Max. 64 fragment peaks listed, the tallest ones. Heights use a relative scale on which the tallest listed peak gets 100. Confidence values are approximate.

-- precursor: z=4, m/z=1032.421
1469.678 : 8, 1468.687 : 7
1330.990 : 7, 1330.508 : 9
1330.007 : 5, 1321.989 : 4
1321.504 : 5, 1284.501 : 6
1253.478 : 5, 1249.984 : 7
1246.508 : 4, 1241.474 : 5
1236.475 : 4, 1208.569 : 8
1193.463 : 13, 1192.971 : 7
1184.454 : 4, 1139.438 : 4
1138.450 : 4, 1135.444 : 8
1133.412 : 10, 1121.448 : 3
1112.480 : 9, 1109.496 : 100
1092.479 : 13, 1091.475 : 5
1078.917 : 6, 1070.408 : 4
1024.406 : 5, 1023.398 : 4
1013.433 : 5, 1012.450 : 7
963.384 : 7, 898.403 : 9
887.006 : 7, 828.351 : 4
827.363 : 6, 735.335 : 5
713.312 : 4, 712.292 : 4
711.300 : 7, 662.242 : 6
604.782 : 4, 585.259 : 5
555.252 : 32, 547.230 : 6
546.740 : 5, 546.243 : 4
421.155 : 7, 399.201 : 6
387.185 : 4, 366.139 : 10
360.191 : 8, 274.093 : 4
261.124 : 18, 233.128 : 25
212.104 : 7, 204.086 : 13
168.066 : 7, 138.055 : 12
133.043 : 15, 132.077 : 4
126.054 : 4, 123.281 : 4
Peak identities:
- 399.201: y3 +HDK
- 585.259: y5 +AD
- 713.312: y6 +Q
- 827.363: y7 +N
- 898.403: y8 +A
- 1012.450: y9 +N
- 1109.496: y10 +P
- 555.252: y10^2+
- 1208.569: y11 +V
- 604.782: y11^2+
- 1468.687: y13 +PY
- 387.185: b4
- 662.242: b6 +C(+57.02)D
- 1133.412: b10
- 1246.508: b11 +I
- 1078.917: b19^2+
- 1135.444: b20^2+ +L
- 1192.971: b21^2+ +D
- 1249.984: b22^2+ +N
- 1330.007: b23^2+ +C(+57.02)
- 1091.475: y10-H2O
- 1092.479: y10-NH3
- 546.243: y10-H2O^2+
- 546.740: y10-NH3^2+
- 1070.408: b19-NH3^2+
- 1184.454: b21-NH3^2+
- 1241.474: b22-NH3^2+
- 1321.504: b23-NH3^2+
- 212.104: int PN
- 233.128: int PY-CO
- 261.124: int PY
- 360.191: int PYV
- 421.155: int C(+57.02)PY
- 133.043: immonium C(cam)
- 1193.463: b21^2+ isotope
- 1330.508: b23^2+ isotope
- 1469.678: y13 isotope
Peptide matches:
1. IGDTC(+57.02)DNNQDIDEDGHQN(+0.98)NLDNC(+57.02)PYVPNANQADHDK, probability 0.30
2. IGDTC(+57.02)DNNQDIDEDGHQNN(+0.98)LDNC(+57.02)PYVPNANQADHDK, probability 0.30
3. IGDTC(+57.02)DNNQDIDEDGHQ(+0.98)NNLDNC(+57.02)PYVPNANQADHDK, probability 0.15
4. IGDTC(+57.02)DNNQDIDEDGHQNNLDN(+0.98)C(+57.02)PYVPNANQADHDK, probability 0.05
5. other, probability 0.20
Localization is not certain.

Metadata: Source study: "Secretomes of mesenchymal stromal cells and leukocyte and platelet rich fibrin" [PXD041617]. Sample from Homo sapiens. Experimental condition: material: L-PRF conditioned medium; extract: conditioned medium, 3 kDa ultrafiltration. The digesting enzyme was trypsin. MS/MS on LTQ Orbitrap Elite, fragmentation by HCD.